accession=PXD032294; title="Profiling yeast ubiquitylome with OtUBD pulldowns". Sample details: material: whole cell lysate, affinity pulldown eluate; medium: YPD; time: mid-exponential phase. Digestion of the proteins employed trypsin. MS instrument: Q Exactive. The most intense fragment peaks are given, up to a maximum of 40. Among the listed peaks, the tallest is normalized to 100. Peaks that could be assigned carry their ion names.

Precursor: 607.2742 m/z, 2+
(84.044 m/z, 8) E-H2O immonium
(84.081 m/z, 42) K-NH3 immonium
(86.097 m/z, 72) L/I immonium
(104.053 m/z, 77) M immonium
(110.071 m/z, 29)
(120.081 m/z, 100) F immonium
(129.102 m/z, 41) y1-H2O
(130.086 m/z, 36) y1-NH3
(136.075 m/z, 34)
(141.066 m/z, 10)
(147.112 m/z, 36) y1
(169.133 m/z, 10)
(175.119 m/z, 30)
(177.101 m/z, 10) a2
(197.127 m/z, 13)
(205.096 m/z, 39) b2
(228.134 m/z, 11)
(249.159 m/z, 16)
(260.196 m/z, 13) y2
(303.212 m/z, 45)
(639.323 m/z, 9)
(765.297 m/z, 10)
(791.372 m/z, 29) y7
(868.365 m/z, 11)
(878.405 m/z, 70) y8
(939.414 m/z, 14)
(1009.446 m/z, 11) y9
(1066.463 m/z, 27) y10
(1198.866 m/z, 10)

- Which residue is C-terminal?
  K, lysine.

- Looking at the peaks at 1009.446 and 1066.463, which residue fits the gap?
  A difference of 57.017 is observed; it matches glycine (G), residue mass 57.021.

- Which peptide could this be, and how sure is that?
  FGMSGSEEELK
Est. probability: 99%
Alternative assignments: none